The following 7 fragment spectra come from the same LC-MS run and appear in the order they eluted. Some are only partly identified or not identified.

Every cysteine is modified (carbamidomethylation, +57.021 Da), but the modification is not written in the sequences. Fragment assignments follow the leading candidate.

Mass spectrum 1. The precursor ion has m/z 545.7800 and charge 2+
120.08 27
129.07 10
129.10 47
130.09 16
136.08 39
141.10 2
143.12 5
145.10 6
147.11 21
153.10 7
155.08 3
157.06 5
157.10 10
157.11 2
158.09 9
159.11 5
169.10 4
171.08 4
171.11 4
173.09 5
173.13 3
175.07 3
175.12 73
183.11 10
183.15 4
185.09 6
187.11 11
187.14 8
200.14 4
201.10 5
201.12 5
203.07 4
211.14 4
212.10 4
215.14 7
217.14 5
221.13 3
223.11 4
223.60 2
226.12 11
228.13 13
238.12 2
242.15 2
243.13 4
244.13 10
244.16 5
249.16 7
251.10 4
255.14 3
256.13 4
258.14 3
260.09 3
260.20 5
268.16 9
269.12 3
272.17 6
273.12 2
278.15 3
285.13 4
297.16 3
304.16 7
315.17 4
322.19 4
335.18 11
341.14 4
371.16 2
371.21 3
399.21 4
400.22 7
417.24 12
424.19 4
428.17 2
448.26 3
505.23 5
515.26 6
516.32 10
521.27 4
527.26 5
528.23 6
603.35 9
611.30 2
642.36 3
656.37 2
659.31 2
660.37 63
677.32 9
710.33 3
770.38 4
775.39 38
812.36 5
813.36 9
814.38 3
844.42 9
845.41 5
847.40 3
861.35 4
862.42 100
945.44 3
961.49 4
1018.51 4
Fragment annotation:
* 175.12 = y1 +R
* 304.16 = y2 +E
* 417.24 = y3 +L
* 516.32 = y4 +V
* 603.35 = y5 +S
* 660.37 = y6 +G
* 775.39 = y7 +D
* 862.42 = y8 +S
* 961.49 = y9 +V
* 1018.51 = y10 +G
* 129.07 = b2 +AG
* 228.13 = b3 +V
* 315.17 = b4 +S
* 157.11 = y1-H2O
* 158.09 = y1-NH3
* 400.22 = y3-NH3
* 642.36 = y6-H2O
* 844.42 = y8-H2O
* 297.16 = b4-H2O
* 200.14 = a3
* 129.10 = int(GV-CO)
* 157.10 = int(GV)
* 159.11 = int(VS-CO)
* 169.10 = int(VS-H2O)
* 175.07 = int(SD-CO)
* 187.11 = int(VS)
* 203.07 = int(SD)
* 215.14 = int(LE-CO)
* 226.12 = int(GVS-H2O)
* 243.13 = int(LE)
* 244.13 = int(GVS)
* 260.09 = int(SDG)
Putative peptide: AGVSDGSVLER isolated at M+1 (very high)

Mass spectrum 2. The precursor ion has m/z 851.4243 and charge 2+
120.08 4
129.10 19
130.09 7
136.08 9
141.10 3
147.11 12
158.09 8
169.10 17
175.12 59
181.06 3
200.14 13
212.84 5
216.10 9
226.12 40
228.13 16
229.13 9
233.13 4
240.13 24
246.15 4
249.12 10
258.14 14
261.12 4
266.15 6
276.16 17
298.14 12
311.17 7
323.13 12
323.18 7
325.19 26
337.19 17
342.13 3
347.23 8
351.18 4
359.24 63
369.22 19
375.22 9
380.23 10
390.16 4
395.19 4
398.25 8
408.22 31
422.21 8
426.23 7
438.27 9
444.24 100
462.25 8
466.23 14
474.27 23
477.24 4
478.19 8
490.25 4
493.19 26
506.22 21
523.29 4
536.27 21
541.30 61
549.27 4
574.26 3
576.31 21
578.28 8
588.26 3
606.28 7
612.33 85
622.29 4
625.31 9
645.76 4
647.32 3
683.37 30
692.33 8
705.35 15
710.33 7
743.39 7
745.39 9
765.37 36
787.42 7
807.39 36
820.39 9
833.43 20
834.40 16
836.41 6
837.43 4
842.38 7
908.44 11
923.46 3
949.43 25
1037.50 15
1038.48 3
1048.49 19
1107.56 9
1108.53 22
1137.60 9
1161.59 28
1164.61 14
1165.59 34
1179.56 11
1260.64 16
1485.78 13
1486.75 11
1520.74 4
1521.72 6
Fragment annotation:
* 175.12 = y1 +R
* 477.24 = y5
* 692.33 = y7 +SQ
* 820.39 = y8 +Q
* 949.43 = y9 +E
* 1048.49 = y10 +V
* 1161.59 = y11 +L
* 1260.64 = y12 +V
* 1485.78 = y14 +PQ
* 743.39 = y14²⁺
* 216.10 = b2 +SQ
* 158.09 = y1-NH3
Putative peptide: SQPQVLVEQSQSASGR isolated at M+1 (low); else SQPQ(deam)VLVEQSQSASGR (very low)
A deamidated peptide is hard to tell from a heavier isotope of the unmodified one.

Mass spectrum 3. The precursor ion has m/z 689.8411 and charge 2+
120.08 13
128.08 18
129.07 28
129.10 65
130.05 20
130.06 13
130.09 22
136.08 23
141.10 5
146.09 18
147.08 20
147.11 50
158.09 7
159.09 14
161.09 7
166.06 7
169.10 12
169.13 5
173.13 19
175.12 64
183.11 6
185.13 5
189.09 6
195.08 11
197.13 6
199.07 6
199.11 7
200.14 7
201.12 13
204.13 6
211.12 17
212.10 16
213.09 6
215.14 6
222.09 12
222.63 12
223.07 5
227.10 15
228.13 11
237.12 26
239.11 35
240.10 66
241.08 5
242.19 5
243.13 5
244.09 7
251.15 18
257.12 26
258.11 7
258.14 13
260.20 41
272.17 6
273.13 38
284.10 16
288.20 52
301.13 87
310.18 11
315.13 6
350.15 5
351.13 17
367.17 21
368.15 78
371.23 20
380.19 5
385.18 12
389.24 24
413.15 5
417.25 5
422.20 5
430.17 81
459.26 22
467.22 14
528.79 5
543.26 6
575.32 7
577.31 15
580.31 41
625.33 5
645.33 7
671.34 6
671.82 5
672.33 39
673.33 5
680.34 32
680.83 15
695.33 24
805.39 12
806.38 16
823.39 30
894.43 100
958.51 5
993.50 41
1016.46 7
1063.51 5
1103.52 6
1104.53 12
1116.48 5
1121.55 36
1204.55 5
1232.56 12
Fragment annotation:
* 175.12 = y1 +R
* 288.20 = y2 +L
* 417.25 = y3 +E
* 580.31 = y4 +Y
* 695.33 = y5 +D
* 823.39 = y6 +Q
* 894.43 = y7 +A
* 993.50 = y8 +V
* 1121.55 = y9 +Q
* 257.12 = b2 +QQ
* 385.18 = b3 +Q
* 158.09 = y1-NH3
* 805.39 = y6-H2O
* 1104.53 = y9-NH3
* 239.11 = b2-H2O
* 240.10 = b2-NH3
* 367.17 = b3-H2O
* 368.15 = b3-NH3
* 467.22 = b4-NH3
* 680.34 = parent-H2O²⁺
* 680.83 = parent-NH3²⁺
* 200.14 = int(QV-CO)
* 215.14 = int(EL-CO)
* 228.13 = int(QV)
* 243.13 = int(EL)
* 244.09 = int(QD)
* 315.13 = int(AQD)
* 136.08 = imm(Y)
Putative peptide: QQQVAQDYELR isolated at M+1 (very high)

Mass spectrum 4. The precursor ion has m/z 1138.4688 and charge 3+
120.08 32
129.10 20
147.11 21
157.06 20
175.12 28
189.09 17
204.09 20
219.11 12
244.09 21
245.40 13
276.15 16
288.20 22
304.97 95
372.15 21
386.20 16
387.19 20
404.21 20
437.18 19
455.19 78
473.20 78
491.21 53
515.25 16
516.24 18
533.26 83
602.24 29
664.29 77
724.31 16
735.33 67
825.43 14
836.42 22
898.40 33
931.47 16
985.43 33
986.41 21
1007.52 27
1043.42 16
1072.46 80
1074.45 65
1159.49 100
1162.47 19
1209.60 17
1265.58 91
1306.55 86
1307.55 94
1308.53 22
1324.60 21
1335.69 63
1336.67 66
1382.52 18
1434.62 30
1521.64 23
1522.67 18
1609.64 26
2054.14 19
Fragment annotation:
* 147.11 = y1 +K
* 276.15 = y2 +E
* 404.21 = y3 +Q
* 533.26 = y4 +E
* 664.29 = y5 +M
* 735.33 = y6 +A
* 898.40 = y7 +Y
* 985.43 = y8 +S
* 1072.46 = y9 +S
* 1159.49 = y10 +S
* 1306.55 = y11 +F
* 1434.62 = y13 +GA
* 1521.64 = y14 +S
* 189.09 = b2 +TS
* 491.21 = b6
* 129.10 = y1-H2O
* 386.20 = y3-H2O
* 387.19 = y3-NH3
* 515.25 = y4-H2O
* 372.15 = b5-H2O
* 473.20 = b6-H2O
* 219.11 = int(AF)
* 120.08 = imm(F)
* 1307.55 = y11+i
Putative peptide: TSGSGTPSGSSADSSTSSSSSSSGAFSSSYAMEQEK isolated at M+3 (high)

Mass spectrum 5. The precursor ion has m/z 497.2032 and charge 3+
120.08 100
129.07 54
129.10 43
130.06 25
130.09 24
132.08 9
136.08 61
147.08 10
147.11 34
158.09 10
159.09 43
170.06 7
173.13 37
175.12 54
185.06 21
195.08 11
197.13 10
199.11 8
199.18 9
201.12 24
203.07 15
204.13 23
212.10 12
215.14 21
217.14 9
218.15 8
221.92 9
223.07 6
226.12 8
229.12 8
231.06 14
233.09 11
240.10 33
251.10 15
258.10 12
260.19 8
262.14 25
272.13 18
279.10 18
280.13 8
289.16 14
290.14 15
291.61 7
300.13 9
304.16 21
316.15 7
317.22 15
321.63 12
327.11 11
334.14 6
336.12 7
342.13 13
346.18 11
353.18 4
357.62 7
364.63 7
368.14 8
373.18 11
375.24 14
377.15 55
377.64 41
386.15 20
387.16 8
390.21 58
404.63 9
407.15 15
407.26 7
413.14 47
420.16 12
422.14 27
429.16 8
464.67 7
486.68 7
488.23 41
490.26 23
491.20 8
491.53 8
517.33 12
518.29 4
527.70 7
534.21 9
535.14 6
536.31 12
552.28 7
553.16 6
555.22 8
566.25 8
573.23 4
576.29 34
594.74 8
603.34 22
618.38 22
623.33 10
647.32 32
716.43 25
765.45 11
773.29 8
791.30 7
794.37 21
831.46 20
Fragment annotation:
* 175.12 = y1 +R
* 289.16 = y2 +N
* 390.21 = y3 +T
* 576.29 = y4 +W
* 647.32 = y5 +A
* 486.68 = y8²⁺ +D(ca)GD
* 258.10 = b2 +EQ
* 158.09 = y1-NH3
* 272.13 = y2-NH3
* 280.13 = y4-NH3²⁺
* 534.21 = y9-H2O²⁺
* 240.10 = b2-H2O
* 491.20 = parent-H2O³⁺
* 491.53 = parent-NH3³⁺
* 120.08 = imm(F)
* 159.09 = imm(W)
Putative peptide: EQFLDGDAWTNR with a calcium ion in place of two protons (+37.947 Da); the site is not settled (high)

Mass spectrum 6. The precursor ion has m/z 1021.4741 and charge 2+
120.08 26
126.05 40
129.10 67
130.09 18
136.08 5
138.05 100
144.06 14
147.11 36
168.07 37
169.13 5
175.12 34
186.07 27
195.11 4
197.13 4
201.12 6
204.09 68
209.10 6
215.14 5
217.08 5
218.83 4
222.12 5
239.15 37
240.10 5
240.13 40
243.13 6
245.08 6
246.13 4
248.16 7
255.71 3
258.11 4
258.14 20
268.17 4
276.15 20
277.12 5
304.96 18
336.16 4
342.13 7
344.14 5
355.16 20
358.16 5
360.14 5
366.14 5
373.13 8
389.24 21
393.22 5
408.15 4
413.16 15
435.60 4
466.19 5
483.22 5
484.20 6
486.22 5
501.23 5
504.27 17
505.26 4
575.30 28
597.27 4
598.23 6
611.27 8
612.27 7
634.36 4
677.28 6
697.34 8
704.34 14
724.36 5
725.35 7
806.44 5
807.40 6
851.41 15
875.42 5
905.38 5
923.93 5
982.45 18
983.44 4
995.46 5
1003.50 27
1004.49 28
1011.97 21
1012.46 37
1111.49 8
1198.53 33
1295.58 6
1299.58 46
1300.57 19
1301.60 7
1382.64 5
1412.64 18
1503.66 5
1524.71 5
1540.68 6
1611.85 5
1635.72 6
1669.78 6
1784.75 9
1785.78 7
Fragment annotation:
* 147.11 = y1 +K
* 276.15 = y2 +E
* 389.24 = y3 +L
* 504.27 = y4 +D
* 575.30 = y5 +A
* 704.34 = y6 +E
* 851.41 = y7 +F
* 982.45 = y8 +M
* 1111.49 = y9 +E
* 1198.53 = y10 +S
* 1299.58 = y11 +T
* 1412.64 = y12 +L
* 1669.78 = y14 +EQ
* 501.23 = b4
* 129.10 = y1-H2O
* 130.09 = y1-NH3
* 258.14 = y2-H2O
* 239.15 = b2-H2O
* 240.13 = b2-NH3
* 355.16 = b3-NH3
* 483.22 = b4-H2O
* 484.20 = b4-NH3
* 611.27 = b5-H2O
* 612.27 = b5-NH3
* 724.36 = b6-H2O
* 725.35 = b6-NH3
* 1011.97 = parent-H2O²⁺
* 1012.46 = parent-NH3²⁺
* 197.13 = int(LT-H2O)
* 215.14 = int(LT)
* 217.08 = int(SE)
* 243.13 = int(LE)
* 245.08 = int(DE)
* 258.11 = int(EQ)
* 277.12 = int(FE)
* 358.16 = int(DLE)
* 373.13 = int(DEQ)
* 486.22 = int(DEQL)
* 120.08 = imm(F)
Putative peptide: QKDEQLTSEMFEADLEK isolated at M+1 (very high)

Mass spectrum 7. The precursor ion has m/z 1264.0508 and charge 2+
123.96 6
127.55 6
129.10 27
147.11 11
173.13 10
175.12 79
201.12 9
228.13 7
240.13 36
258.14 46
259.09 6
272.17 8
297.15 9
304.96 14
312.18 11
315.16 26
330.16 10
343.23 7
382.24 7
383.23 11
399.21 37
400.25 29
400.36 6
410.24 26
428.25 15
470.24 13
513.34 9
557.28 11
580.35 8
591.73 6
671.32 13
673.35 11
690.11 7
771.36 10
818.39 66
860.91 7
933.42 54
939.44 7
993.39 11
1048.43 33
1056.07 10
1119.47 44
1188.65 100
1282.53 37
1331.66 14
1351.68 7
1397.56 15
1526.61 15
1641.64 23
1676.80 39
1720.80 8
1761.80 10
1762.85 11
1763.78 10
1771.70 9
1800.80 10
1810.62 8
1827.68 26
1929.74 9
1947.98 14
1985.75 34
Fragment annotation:
* 175.12 = y1 +R
* 312.18 = y2 +H
* 399.21 = y3 +S
* 470.24 = y4 +A
* 557.28 = y5 +S
* 671.32 = y6 +N
* 818.39 = y7 +F
* 933.42 = y8 +D
* 1048.43 = y9 +D
* 1119.47 = y10 +A
* 1282.53 = y11 +Y
* 1397.56 = y12 +D
* 1526.61 = y13 +E
* 1641.64 = y14 +D
* 1827.68 = y16 +GE
* 1985.75 = y18 +GT
* 993.39 = y18²⁺
* 258.14 = b3 +IGS
* 428.25 = b5 +LG
* 240.13 = b3-H2O
* 410.24 = b5-H2O
* 580.35 = b7-H2O
* 400.25 = a5
* 173.13 = int(SL-CO)
* 201.12 = int(SL)
* 228.13 = int(GLG)
* 315.16 = int(GSLG)
Putative peptide: IGSLGLGTGEDEDYADDFNSASHR isolated at M+1 (very high)

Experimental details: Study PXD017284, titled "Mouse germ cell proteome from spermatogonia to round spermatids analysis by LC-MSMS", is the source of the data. The sample comes from Mus musculus. Sample conditions: material: male germ cells; time: round spermatids; fraction: fraction 1. Proteins were cut into peptides with trypsin. Fragmentation: HCD; instrument: Q Exactive HF.